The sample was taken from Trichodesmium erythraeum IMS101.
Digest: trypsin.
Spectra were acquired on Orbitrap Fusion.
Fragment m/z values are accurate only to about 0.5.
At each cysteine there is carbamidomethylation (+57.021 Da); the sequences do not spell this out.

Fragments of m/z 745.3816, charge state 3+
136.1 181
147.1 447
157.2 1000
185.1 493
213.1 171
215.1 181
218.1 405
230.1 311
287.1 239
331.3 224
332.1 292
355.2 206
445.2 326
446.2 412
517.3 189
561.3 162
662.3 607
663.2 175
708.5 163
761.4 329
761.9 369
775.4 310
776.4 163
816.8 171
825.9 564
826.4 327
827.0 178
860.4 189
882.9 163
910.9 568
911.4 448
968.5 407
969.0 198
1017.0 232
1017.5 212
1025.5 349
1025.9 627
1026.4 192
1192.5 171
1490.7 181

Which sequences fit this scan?
ALNDGLETFRDNLITDDLAK (99%)

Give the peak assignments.
y1 = 147.1 | y2 = 218.1 | y3 = 331.3 | y4 = 446.2 | y5 = 561.3 | y6 = 662.3 | y6++ = 332.1 | y7 = 775.4 | y13++ = 761.4 | y14++ = 825.9 | y15++ = 882.9 | y16++ = 910.9 | y17++ = 968.5 | y18++ = 1025.9 | b2 = 185.1 | a2 = 157.2 | y18-NH3++ or y18-H2O++ = 1017.0 | y6 iso1 = 663.2 | y7 iso1 = 776.4

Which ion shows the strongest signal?
m/z 157.2 is due to a2, that is, the first 2 residues (AL), charge 1+, minus CO.